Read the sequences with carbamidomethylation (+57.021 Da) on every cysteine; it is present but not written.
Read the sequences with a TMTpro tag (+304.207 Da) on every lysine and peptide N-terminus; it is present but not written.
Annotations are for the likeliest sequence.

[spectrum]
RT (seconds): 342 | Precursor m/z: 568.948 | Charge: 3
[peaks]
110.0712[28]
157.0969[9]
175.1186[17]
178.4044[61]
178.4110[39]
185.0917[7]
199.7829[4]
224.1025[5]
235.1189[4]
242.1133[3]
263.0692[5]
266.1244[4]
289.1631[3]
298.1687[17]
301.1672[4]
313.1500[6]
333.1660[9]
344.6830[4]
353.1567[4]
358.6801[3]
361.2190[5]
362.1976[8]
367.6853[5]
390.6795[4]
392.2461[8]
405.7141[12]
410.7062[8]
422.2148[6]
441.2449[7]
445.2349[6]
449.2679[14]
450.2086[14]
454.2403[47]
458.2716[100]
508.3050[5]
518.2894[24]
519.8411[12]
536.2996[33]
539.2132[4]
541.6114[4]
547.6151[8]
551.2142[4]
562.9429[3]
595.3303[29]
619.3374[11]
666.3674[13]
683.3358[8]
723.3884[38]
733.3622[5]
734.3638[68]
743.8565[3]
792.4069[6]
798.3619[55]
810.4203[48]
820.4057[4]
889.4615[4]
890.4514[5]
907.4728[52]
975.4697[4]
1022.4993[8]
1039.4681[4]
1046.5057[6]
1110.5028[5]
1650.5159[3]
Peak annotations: 175.1186 y1 +R, 361.2190 y3 +SV, 458.2716 y4 +P, 595.3303 y5 +H, 298.1687 y5(2+), 666.3674 y6 +A, 723.3884 y7 +G, 362.1976 y7(2+), 810.4203 y8 +S, 405.7141 y8(2+), 907.4728 y9 +P, 454.2403 y9(2+), 1022.4993 y10 +D, 392.2461 b1 +S, 449.2679 b2 +G, 536.2996 b3 +S, 683.3358 b4 +M(+15.99), 798.3619 b5 +D, 1039.4681 b8 +PSG, 1110.5028 b9 +A, 441.2449 y4-NH3, 289.1631 y5-H2O(2+), 792.4069 y8-H2O, 889.4615 y9-H2O, 890.4514 y9-NH3, 445.2349 y9-H2O(2+), 518.2894 b3-H2O, 619.3374 b4-CH4SO, 734.3638 b5-CH4SO, 975.4697 b8-CH4SO, 1046.5057 b9-CH4SO, 508.3050 a3, 547.6151 parent-CH4SO(3+), 562.9429 parent-H2O(3+), 157.0969 internal PS-CO, 185.0917 internal PS, 224.1025 internal PSG-H2O, 235.1189 internal HP, 242.1133 internal PSG, 263.0692 internal M(+15.99)D, 266.1244 internal GAH, 313.1500 internal PSGA, 353.1567 internal SGAH, 450.2086 internal PSGAH, 110.0712 imm(H)
Top hit: SGSM(+15.99)DPSGAHPSVR (99%)
Modified residues: oxidation on M4
Chemical formula: C63[13C]7H114N20[15N]2O25S
Monoisotopic mass: 1703.8222 Da
Share of listed intensity explained: 81%
Backbone bonds with an ion: 12 of 13
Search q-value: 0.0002
From protein: KH domain-containing, RNA-binding, signal transduction-associated protein 1 (KHDRBS1, Q07666)
Position in protein: 18-31
Measured neutral mass: 1703.822 Da
Residues whose order the peaks leave open: S12-V13

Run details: Sample: Homo sapiens. The peptides come from proteins digested with trypsin. Fragmentation: HCD; instrument: Orbitrap Fusion Lumos.